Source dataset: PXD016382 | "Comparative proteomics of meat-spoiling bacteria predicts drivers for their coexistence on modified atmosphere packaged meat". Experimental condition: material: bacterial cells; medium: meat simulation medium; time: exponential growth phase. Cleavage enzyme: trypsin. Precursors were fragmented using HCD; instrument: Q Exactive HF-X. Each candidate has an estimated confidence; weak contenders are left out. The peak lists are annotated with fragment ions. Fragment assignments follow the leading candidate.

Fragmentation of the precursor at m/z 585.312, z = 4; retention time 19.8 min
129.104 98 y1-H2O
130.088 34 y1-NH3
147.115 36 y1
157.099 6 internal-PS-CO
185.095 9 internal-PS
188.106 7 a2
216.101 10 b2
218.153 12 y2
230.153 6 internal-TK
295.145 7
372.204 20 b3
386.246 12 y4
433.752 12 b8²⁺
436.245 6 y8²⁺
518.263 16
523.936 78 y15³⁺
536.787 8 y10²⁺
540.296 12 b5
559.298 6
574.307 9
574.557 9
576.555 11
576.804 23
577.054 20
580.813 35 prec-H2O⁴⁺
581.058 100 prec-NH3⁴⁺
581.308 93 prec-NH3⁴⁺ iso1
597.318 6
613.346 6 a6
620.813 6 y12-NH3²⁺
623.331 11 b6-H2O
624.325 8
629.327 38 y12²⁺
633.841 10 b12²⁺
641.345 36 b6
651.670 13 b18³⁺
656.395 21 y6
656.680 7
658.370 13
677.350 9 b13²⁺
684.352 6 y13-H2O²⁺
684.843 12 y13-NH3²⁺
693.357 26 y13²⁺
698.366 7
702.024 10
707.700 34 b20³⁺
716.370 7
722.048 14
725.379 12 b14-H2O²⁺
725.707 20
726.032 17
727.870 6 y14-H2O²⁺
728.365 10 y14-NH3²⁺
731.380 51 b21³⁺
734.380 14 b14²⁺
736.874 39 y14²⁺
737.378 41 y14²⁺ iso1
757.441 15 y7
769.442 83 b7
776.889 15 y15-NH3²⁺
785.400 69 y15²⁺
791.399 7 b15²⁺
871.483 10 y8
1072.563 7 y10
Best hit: NTRPATKPSQGQSNNTNRPAAK
Confidence: confident
Modifications: none
Formula: C94H160N36O34
Cleavages seen: 16 of 21
Observed mass: 2337.219 Da
Specificity: one end was not made by the enzyme